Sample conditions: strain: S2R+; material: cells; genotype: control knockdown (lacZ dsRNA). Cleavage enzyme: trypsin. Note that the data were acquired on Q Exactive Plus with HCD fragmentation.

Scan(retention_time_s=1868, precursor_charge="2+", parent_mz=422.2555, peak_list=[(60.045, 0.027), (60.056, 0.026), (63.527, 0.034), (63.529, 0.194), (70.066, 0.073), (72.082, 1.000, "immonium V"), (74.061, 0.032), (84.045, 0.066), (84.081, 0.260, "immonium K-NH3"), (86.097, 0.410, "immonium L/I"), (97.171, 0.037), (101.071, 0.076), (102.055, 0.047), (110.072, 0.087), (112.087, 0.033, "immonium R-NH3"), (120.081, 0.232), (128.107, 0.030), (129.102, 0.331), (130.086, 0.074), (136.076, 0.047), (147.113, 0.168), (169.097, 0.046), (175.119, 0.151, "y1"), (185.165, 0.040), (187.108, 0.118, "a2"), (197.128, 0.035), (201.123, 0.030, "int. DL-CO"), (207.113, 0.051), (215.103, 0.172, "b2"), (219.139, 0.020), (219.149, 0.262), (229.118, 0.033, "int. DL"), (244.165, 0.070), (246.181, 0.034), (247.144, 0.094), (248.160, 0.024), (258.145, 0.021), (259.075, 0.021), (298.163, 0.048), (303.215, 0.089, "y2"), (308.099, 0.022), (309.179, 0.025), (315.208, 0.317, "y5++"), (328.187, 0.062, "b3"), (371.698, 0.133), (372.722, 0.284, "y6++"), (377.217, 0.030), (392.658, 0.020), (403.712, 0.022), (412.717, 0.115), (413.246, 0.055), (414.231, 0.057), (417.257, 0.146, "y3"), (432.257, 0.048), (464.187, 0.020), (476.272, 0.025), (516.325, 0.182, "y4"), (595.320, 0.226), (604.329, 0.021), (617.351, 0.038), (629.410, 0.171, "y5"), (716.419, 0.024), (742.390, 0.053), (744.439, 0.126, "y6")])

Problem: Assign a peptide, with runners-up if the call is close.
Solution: VDLVNKR
Certainty: 0.99

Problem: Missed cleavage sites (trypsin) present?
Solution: 1 left uncut: after K6.